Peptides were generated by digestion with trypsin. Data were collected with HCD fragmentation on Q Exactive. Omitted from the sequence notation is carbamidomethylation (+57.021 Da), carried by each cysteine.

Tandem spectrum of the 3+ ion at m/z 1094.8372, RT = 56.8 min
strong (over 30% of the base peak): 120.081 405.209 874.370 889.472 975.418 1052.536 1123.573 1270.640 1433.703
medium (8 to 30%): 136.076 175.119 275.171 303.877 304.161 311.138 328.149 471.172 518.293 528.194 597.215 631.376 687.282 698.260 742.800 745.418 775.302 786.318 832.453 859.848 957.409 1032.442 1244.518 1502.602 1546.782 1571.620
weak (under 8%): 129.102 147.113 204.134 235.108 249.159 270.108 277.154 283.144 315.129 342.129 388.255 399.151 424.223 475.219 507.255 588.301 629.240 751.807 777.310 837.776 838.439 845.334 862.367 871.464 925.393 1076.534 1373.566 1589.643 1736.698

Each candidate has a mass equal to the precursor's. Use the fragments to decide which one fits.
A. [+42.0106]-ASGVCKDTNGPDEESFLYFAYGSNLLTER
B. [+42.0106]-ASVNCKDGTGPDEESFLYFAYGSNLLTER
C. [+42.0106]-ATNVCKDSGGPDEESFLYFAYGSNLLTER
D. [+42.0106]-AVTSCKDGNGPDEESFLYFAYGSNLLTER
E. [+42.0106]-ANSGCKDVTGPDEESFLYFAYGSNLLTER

Option E. Looking at matched b and y ions, we get 23 for A, 24 for B, 23 for C, 23 for D and 26 for E.

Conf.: 99%
Annotated peaks: 120.081 [imm(F)], 136.076 [imm(Y)], 175.119 [y1], 235.108 [internal SF], 249.159 [internal LY-28], 270.108 [internal GPD], 277.154 [internal LY], 283.144 [internal YF-28], 304.161 [y2], 311.138 [internal YF], 315.129 [b3], 342.129 [internal PDE], 399.151 [internal GPDE], 405.209 [y3], 424.223 [internal FLY], 471.172 [internal PDEE], 518.293 [y4], 631.376 [y5], 687.282 [b13^2], 742.800 [b14-18^2], 745.418 [y6], 751.807 [b14^2], 775.302 [b7], 786.318 [b15-18^2], 832.453 [y7], 859.848 [b16-18^2], 871.464 [y8-18], 874.370 [b8], 889.472 [y8], 925.393 [b17^2], 957.409 [b9-18], 975.418 [b9], 1032.442 [b10], 1052.536 [y9], 1123.573 [y10], 1244.518 [b12], 1270.640 [y11], 1373.566 [b13], 1433.703 [y12], 1502.602 [b14], 1546.782 [y13], 1571.620 [b15-18], 1589.643 [b15], 1736.698 [b16]